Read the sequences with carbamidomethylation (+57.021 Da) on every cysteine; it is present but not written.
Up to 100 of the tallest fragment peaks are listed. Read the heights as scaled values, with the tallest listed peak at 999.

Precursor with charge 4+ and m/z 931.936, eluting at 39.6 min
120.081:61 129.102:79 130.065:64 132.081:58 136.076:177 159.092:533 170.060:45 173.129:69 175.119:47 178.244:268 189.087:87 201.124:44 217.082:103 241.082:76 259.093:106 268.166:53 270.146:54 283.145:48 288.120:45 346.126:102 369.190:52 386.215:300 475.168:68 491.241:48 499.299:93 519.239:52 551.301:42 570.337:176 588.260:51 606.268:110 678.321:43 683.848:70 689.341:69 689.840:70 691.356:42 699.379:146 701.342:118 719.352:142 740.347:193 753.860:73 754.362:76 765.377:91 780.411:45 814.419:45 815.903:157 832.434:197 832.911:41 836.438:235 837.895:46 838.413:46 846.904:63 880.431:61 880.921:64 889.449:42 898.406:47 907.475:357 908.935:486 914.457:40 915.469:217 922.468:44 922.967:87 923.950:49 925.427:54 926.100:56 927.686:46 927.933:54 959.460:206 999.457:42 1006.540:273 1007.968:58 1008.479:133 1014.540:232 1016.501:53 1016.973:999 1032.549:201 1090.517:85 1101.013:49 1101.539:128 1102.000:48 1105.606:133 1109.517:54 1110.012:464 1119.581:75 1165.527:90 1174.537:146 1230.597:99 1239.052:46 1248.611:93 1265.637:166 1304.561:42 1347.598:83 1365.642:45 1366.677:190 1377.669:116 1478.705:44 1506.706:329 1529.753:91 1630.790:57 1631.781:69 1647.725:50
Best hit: YFAHSILTVSEEEWN[+0.9840]TGQ[+0.9840]TYTCVVAHEALPNR, 99%
Elemental formula: C165H242N42O55S
Theoretical neutral mass: 3723.7151 Da
Matched intensity: 82%
Cleavages seen: 26 of 31
Protein match: Immunoglobulin mu heavy chain (P0DOX6)
Protein positions: 515-546
Fragment annotation: 175.119 -> y(1) | 386.215 -> y(3) | 499.299 -> y(4) | 570.337 -> y(5) | 699.379 -> y(6) | 836.438 -> y(7) | 907.475 -> y(8) | 1006.540 -> y(9) | 1105.606 -> y(10) | 1265.637 -> y(11) | 1366.677 -> y(12) | 683.848 -> y(12)^2 | 1529.753 -> y(13) | 765.377 -> y(13)^2 | 1630.790 -> y(14) | 815.903 -> y(14)^2 | 880.431 -> y(15)^2 | 908.935 -> y(16)^2 | 959.460 -> y(17)^2 | 1016.973 -> y(18)^2 | 678.321 -> y(18)^3 | 1110.012 -> y(19)^2 | 740.347 -> y(19)^3 | 1174.537 -> y(20)^2 | 1239.052 -> y(21)^2 | 898.406 -> y(23)^3 | 519.239 -> b(4) | 606.268 -> b(5) | 719.352 -> b(6) | 832.434 -> b(7) | 1032.549 -> b(9) | 1119.581 -> b(10) | 1248.611 -> b(11) | 1377.669 -> b(12) | 689.341 -> b(12)^2 | 1506.706 -> b(13) | 753.860 -> b(13)^2 | 846.904 -> b(14)^2 | 369.190 -> y(3)-NH3 | 1007.968 -> y(18)-H2O^2 | 1101.013 -> y(19)-H2O^2 | 1165.527 -> y(20)-H2O^2 | 588.260 -> b(5)-H2O | 701.342 -> b(6)-H2O | 814.419 -> b(7)-H2O | 915.469 -> b(8)-H2O | 1014.540 -> b(9)-H2O | 837.895 -> b(14)-H2O^2 | 283.145 -> a(2) | 491.241 -> a(4) | 691.356 -> a(6) | 927.686 -> prec-NH3^4 | 173.129 -> SI-CO internal | 189.087 -> SE-CO internal | 201.124 -> SI internal | 217.082 -> SE internal | 241.082 -> EE-H2O internal | 259.093 -> EE internal | 288.120 -> TGQ[+0.9840] internal | 346.126 -> SEE internal | 475.168 -> SEEE internal | 120.081 -> imm. F | 136.076 -> imm. Y | 159.092 -> imm. W | 689.840 -> b(12)^2 13C | 754.362 -> b(13)^2 13C | 927.933 -> prec-NH3^4 13C | 1631.781 -> y(14) 13C

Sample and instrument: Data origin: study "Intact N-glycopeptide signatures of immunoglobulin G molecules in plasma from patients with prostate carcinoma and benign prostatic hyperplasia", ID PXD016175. The material is from Homo sapiens. Conditions of this sample: material: blood plasma, purified IgG; clinical group: benign prostatic hyperplasia; extract: HILIC N-glycopeptide enrichment. The protease used was trypsin. Mass spectrometer Orbitrap Fusion Lumos, fragmentation HCD.